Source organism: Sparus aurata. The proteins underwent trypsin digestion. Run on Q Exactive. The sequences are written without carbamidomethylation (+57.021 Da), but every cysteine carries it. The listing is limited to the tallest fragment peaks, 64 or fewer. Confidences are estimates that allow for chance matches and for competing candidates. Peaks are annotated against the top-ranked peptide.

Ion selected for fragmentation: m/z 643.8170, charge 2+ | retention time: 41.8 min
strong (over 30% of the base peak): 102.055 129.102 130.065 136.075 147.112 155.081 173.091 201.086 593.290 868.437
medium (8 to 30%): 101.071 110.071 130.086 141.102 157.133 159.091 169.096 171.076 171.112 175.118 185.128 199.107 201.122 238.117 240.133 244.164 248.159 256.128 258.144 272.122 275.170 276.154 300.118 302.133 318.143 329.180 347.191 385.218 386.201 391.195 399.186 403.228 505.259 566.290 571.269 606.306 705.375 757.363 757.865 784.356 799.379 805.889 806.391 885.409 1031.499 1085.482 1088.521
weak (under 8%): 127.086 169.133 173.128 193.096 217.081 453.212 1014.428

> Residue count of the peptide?
Residue count: 12.

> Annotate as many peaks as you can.
102.06 (Imm-E), 129.10 (y1-18), 130.09 (y1-17), 136.08 (Imm-Y), 147.11 (y1), 171.11 (a2), 199.11 (b2), 238.12 (b3-18), 256.13 (b3), 258.14 (y2-18), 272.12 (int(AAE)), 276.15 (y2), 318.14 (int(PGY)), 329.18 (y3-18), 347.19 (y3), 505.26 (y5), 593.29 (y11^2), 606.31 (y6), 705.38 (y7), 868.44 (y8), 1031.50 (y9), 1088.52 (y10)

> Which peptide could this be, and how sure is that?
1) TPGYYVTSAAEK (99%)

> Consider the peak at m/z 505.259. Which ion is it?
m/z 505.259 = y5; the last 5 residues (SAAEK), charge 1+.

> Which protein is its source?
Cordon-bleu WH2 repeat protein like 1 (COBLL1, A0A671XJD6), residues 850 to 861.

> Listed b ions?
b2 and b3.